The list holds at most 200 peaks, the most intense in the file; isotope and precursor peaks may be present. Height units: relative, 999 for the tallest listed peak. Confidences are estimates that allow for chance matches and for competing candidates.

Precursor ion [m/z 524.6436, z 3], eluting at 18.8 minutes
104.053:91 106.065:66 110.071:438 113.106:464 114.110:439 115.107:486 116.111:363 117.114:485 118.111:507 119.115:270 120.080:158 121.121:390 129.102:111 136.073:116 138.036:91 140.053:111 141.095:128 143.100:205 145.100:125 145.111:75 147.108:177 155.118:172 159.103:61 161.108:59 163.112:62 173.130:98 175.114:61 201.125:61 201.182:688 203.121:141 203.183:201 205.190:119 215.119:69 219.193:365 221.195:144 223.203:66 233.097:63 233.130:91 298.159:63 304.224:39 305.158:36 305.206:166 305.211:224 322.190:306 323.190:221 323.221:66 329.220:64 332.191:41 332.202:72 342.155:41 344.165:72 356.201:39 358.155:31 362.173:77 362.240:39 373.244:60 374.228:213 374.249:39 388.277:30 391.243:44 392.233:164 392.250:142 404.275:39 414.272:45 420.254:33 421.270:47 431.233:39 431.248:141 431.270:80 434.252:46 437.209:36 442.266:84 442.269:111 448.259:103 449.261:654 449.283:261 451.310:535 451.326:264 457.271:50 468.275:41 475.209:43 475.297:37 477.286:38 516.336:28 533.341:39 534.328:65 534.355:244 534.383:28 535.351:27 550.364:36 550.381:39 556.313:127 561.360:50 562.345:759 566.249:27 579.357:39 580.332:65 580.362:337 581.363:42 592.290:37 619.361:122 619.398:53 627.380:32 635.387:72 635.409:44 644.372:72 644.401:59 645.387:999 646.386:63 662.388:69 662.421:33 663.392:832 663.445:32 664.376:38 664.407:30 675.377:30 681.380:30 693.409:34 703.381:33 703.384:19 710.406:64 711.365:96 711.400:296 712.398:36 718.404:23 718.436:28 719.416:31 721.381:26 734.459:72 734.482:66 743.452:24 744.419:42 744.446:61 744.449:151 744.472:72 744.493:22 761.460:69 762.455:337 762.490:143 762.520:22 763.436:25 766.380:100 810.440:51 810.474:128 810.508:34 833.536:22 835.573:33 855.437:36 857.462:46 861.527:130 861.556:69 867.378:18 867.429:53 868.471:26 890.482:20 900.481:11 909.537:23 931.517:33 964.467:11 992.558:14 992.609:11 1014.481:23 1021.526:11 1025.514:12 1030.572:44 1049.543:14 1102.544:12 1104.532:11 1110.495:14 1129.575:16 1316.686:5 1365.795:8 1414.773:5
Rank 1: (itraq8)-SGITVVMEK(itraq8) [confident]
Chemical formula: C55[13C]14H122N16[15N]2O20S | Error: -7.9 ppm | Share of listed intensity explained: 46% | Backbone bonds with an ion: 8 of 8 | Protein: Glucose-1-phosphate adenylyltransferase (Ahy_A07g036278, A0A445CFS5) | Organism: Arachis hypogaea | Neutral mass: 1570.909 Da | Order taken from the database: none
Fragment matches: 104.053: M immonium; 113.106: reporter ion; 114.110: reporter ion; 115.107: reporter ion; 116.111: reporter ion; 117.114: reporter ion; 118.111: reporter ion; 119.115: reporter ion; 121.121: reporter ion; 305.211: intact tag; 356.201: y3 2+; 392.250: b1; 421.270: a2; 431.248: b2-H2O; 449.261: b2; 451.326: y1; 534.355: a3; 562.345: b3; 580.362: y2; 581.363: y2 M+1; 645.387: b4-H2O; 646.386: b4-H2O M+1; 663.392: b4; 711.400: y3; 712.398: y3 M+1; 744.449: b5-H2O; 762.455: b5; 810.474: y4; 833.536: a6; 861.527: b6; 909.537: y5; 992.558: b7

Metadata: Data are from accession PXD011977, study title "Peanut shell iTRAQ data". The specimen is from Arachis hypogaea. The sample: run type: fraction series; material: shell; extract: high-pH reversed-phase peptide fraction; itraq channels: mixed treatment conditions. Proteolysis was carried out with trypsin. The instrument in this experiment was TripleTOF 5600.